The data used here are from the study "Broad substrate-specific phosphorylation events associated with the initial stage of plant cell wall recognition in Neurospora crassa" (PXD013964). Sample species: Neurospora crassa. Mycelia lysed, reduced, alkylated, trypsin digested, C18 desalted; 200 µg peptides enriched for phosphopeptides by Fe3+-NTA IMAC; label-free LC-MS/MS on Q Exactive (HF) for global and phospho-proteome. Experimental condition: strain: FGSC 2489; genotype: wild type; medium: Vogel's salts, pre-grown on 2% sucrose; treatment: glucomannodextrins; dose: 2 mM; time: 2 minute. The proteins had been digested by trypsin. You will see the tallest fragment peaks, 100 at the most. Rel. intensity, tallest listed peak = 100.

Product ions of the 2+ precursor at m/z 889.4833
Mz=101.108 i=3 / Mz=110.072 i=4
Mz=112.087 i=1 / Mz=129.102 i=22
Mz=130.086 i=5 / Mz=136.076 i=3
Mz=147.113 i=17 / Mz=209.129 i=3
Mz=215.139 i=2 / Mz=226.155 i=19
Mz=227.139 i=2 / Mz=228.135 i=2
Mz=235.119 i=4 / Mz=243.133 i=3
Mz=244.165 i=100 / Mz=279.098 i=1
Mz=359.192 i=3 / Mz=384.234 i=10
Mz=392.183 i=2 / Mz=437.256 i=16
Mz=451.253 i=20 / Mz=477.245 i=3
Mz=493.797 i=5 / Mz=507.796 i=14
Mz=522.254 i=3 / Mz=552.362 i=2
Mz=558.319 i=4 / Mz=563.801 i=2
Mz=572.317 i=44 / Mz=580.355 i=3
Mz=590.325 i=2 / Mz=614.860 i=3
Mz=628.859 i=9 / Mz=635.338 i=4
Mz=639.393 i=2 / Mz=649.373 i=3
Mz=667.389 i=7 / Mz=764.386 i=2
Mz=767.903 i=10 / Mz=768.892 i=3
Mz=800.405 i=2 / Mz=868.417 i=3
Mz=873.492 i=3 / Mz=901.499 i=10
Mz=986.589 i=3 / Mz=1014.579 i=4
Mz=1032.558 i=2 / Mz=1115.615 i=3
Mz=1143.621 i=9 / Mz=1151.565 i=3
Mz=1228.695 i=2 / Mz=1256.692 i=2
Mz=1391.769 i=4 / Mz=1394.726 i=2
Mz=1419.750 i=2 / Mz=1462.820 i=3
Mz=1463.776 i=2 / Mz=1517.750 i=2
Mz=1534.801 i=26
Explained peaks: y1 +K = 147.113; y2 +P = 244.165; y3 +D = 359.192; y4 +Y = 522.254; y5 +I = 635.338; y6 +E = 764.386; y12 = 1394.726; b2 +LN = 228.135; b3 +R = 384.234; b5 +PV = 580.355; b6 +S = 667.389; b8 +PH = 901.499; b8++ = 451.253; b9 +L = 1014.579; b9++ = 507.796; b10 +E = 1143.621; b10++ = 572.317; b11++ +I = 628.859; b13 +YD = 1534.801; b13++ = 767.903; y1-H2O = 129.102; y1-NH3 = 130.086; y2-H2O = 226.155; y2-NH3 = 227.139; b6-H2O = 649.373; b10-NH3++ = 563.801; a5 = 552.362; a6 = 639.393; a9 = 986.589; int LE-CO = 215.139; int PH = 235.119; int LE = 243.133; int YD = 279.098; int IYD = 392.183; int PHLE = 477.245; int PHLEI = 590.325; imm. K = 101.108; imm. H = 110.072; imm. R-NH3 = 112.087; imm. Y = 136.076
First choice: LNRPVSPHLEIYDPK
Est. probability: 99%
Not ruled out: none
Elemental formula: C81H128N22O23 | Monoisotopic mass: 1776.9523 Da | Mass error: -0.1 ppm | Bonds covered: 11 of 14 | Protein match: Succinate dehydrogenase cytochrome b560 subunit (tca-11, Q7S1S2) | Protein positions: 54-68 | Taxon: Neurospora crassa | Order not fixed by the main ion series: L1-N2, P4-V5, P7-H8